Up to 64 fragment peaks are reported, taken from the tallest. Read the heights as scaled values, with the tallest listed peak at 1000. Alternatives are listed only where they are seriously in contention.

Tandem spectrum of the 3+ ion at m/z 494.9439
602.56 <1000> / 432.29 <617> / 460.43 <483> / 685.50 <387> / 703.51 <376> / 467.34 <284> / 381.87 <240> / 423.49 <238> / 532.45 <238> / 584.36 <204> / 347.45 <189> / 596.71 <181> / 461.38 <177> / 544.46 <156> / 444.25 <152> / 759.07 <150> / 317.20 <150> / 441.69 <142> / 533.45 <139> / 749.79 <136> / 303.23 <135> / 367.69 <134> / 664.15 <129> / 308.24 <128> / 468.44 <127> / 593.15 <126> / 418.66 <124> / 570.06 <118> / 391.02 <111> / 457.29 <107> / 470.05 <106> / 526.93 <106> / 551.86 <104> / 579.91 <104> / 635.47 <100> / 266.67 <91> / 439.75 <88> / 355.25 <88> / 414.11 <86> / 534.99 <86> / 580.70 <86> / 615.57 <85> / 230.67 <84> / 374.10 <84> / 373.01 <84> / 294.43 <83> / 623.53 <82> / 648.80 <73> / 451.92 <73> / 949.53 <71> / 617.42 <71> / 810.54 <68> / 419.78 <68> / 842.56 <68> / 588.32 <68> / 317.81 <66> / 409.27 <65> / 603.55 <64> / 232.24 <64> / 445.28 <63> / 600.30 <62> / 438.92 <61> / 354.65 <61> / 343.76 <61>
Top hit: [Formyl]-IRPHTFTGLSGLR
Certainty: 75%
Measured neutral mass: 1481.810 Da
Peak annotations: y4 at 432.29, y6 at 602.56, y7 at 703.51, b4 at 532.45, b6++ at 391.02, b7++ at 441.69, b8++ at 470.05, b10++ at 570.06, y6 iso1 at 603.55

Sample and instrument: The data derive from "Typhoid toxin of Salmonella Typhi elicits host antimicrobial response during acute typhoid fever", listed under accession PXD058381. This one is from Homo sapiens. Recorded for this sample: material: blood plasma, immunodepleted of 14 abundant proteins. The sample was digested using trypsin. Tandem mass spectra were obtained on LTQ Orbitrap Elite by means of CID fragmentation. Fragment m/z values are accurate only to about 0.5.